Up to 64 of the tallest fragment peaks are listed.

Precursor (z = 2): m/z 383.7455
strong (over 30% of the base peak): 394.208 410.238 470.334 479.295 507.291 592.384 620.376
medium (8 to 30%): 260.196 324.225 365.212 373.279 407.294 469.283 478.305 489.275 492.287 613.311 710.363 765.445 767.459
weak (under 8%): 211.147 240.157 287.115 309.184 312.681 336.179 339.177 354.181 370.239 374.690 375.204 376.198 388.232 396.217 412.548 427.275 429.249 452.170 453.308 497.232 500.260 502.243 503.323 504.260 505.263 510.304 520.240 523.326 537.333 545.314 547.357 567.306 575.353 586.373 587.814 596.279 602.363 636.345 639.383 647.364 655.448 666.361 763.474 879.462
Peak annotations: y2 260.196; y3 373.279; y4 470.334; y6 655.448; b4 394.208; b5 507.291; b6 620.376; y4-NH3 453.308; b4-H2O 376.198; b5-H2O 489.275; b6-H2O 602.363; a5 479.295; a6 592.384; internal PLL 324.225
Best candidate: [-17.0265]-QGKPLLK
Posterior probability: 99%
PTMs: cyclisation to pyroglutamate on the N-terminus
Monoisotopic mass: 765.4749 Da
Intensity explained: 54%
Bonds covered: 5 of 6
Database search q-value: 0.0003
Protein's organism: Mus musculus
Neutral mass: 765.476 Da
Stretches of unproven order: G2-K3

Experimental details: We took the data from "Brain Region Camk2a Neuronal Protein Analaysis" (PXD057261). The sample derives from Mus musculus. Enzyme: trypsin. What were the spectra measured on? timsTOF Pro.